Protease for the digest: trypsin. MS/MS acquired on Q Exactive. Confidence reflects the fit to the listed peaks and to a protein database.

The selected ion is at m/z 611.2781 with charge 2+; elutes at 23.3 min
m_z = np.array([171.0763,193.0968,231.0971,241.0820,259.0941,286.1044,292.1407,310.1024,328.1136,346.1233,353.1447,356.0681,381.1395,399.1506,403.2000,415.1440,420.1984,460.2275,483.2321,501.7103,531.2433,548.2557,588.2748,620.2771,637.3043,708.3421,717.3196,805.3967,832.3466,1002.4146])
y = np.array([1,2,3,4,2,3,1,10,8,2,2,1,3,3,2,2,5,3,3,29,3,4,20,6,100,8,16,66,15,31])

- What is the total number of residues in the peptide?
  12 residues.

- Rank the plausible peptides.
  EESAPAPGHQQA, very strong, 99%

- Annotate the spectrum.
  y6: 637.3043
y8: 805.3967
b3-H2O: 328.1136
y7: 708.3421
y6-NH3: 620.2771
int(PGHQ): 420.1984
int(PGHQQ): 548.2557
b2-H2O: 241.0820
b4-H2O: 399.1506
y4: 483.2321
int(PAPGH): 460.2275
a2: 231.0971
y8 2+: 403.2000
b2: 259.0941
b3: 346.1233
int(PGH): 292.1407

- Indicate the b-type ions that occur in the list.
  b2 and b3.

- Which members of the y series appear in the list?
  y4, y6, y7 and y8.

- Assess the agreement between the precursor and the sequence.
  The calculated m/z comes out at 611.2784, for an error of -0.4 ppm.

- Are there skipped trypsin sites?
  The peptide contains none.